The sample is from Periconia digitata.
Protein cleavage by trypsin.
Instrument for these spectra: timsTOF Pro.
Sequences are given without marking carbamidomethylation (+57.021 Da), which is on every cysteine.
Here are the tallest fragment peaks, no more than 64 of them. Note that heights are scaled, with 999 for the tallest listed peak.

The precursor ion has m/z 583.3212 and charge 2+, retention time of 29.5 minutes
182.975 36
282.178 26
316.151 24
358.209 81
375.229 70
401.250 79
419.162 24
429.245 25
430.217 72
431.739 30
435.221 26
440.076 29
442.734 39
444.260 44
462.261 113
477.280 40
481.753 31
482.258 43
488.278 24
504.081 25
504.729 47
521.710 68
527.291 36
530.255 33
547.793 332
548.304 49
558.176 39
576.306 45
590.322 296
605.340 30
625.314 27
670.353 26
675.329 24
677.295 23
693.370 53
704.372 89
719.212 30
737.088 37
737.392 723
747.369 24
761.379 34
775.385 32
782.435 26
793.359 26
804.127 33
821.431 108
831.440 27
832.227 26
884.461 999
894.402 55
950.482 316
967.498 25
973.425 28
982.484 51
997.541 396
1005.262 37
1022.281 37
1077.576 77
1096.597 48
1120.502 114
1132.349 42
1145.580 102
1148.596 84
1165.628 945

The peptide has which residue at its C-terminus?
Arginine, i.e. R.

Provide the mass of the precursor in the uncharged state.
1164.628 Da. Working: subtract the proton mass 1.00728 from the m/z, then multiply by 2.

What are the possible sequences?
APLFFQSTVR
Probability: 99%
Other candidates: n/a

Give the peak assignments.
282.18 b3+, 358.21 y3-NH3+, 375.23 y3+, 401.25 a4+, 429.25 b4+, 442.73 y7++, 444.26 y4-H2O+, 462.26 y4+, 547.79 y9++, 576.31 b5+, 590.32 y5+, 704.37 b6+, 737.39 y6+, 884.46 y7+, 997.54 y8+, 1077.58 y9-NH3+, 1165.63 precursor+